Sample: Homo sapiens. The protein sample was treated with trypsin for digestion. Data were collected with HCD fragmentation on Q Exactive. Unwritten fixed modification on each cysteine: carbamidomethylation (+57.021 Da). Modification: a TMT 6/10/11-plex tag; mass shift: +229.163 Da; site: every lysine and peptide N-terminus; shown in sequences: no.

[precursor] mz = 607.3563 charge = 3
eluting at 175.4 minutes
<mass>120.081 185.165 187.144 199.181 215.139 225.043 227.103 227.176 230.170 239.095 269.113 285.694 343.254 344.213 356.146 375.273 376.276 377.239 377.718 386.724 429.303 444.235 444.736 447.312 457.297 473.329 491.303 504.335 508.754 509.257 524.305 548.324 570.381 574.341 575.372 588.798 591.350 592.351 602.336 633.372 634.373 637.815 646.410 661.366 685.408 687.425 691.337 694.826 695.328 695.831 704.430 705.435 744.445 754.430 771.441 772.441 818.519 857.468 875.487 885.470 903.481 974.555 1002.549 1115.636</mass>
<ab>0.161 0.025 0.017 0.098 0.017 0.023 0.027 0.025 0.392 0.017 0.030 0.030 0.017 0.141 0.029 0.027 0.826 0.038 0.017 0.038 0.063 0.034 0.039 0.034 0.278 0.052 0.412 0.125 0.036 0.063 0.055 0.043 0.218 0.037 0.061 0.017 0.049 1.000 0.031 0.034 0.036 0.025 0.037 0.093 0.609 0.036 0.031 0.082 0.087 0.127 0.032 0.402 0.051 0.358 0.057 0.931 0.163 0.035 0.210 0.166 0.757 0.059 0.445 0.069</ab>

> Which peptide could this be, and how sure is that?
1. NLLDSMVLITDK (0.99)

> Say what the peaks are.
- 592.351: y3
- 772.441: b5
- 376.276: y1
- 903.481: b6
- 685.408: b4
- 1002.549: b7
- 491.303: y2
- 705.435: y4
- 230.170: intact tag
- 754.430: b5-H2O
- 457.297: b2
- 570.381: b3
- 875.487: a6
- 885.470: b6-H2O
- 818.519: y5
- 344.213: b1
- 199.181: internal LL-CO
- 1115.636: b8
- 429.303: a2
- 974.555: a7
- 744.445: a5
- 574.341: y3-H2O
- 687.425: y4-H2O
- 227.176: internal LL
- 187.144: internal IT-CO
- 215.139: internal IT

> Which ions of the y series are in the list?
y1, y2, y3, y4 and y5.

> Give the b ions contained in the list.
b1, b2, b3, b4, b5, b6, b7 and b8.

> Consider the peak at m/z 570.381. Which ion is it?
That's b3 at m/z 570.381, in other words the first 3 residues (NLL), charge 1+.

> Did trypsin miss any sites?
There are none.